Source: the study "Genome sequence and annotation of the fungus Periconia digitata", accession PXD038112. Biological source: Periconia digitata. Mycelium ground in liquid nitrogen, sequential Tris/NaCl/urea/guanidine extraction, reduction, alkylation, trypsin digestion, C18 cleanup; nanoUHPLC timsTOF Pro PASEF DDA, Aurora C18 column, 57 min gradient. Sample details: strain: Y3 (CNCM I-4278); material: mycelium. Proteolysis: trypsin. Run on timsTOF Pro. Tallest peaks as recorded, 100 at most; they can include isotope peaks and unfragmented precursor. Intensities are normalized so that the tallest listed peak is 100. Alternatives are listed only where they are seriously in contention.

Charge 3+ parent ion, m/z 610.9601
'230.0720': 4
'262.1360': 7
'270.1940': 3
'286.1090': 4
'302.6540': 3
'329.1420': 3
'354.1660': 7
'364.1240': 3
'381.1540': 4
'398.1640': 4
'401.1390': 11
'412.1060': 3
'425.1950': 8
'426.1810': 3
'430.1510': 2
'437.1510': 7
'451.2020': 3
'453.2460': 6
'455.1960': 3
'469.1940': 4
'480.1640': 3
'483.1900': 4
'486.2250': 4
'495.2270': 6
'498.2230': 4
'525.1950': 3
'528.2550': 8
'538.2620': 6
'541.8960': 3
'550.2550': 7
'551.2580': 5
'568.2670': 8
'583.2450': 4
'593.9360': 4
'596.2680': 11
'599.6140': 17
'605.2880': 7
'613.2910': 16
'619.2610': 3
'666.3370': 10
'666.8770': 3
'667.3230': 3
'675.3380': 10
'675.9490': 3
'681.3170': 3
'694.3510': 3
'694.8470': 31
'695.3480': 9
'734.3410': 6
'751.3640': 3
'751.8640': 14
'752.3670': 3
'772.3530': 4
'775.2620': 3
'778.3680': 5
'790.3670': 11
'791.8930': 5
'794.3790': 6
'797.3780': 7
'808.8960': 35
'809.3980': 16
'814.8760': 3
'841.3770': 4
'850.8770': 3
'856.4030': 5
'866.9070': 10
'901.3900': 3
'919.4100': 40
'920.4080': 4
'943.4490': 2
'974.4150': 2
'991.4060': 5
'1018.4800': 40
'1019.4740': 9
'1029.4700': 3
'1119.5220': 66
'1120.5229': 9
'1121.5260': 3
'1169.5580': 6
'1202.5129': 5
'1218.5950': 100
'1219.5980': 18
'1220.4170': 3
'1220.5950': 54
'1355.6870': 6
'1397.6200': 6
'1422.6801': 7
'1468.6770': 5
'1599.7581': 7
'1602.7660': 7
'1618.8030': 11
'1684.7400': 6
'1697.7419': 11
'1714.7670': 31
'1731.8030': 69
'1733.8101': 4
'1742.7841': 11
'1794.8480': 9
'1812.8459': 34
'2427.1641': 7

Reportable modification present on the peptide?
No, none to report.

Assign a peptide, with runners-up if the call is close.
#1 VDNNGIVTVEDHIYDK	secure, 99%

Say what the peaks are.
262.1360 = y2 +DK; 425.1950 = y3 +Y; 675.3380 = y5 +HI; 790.3670 = y6 +D; 919.4100 = y7 +E; 1018.4800 = y8 +V; 1119.5220 = y9 +T; 1218.5950 = y10 +V; 666.3370 = y11(2+) +I; 694.8470 = y12(2+) +G; 751.8640 = y13(2+) +N; 808.8960 = y14(2+) +N; 1731.8030 = y15 +D; 329.1420 = b3 +VDN; 613.2910 = b6 +NGI; 1684.7400 = b15; 772.3530 = y6-18; 901.3900 = y7-18; 451.2020 = y7-18(2+); 1599.7581 = y14-17; 1714.7670 = y15-17; 483.1900 = b5-17; 596.2680 = b6-17; 694.3510 = b7-18; 605.2880 = precursor-17(3+); 401.1390 = int. DNNG; 695.3480 = y12(2+) M+1; 752.3670 = y13(2+) M+1; 809.3980 = y14(2+) M+1; 920.4080 = y7 M+1; 1120.5229 = y9 M+1; 1121.5260 = y9 M+2; 1219.5980 = y10 M+1

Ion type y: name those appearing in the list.
y2, y3, y5, y6, y7, y8, y9, y10, y11, y12, y13, y14 and y15.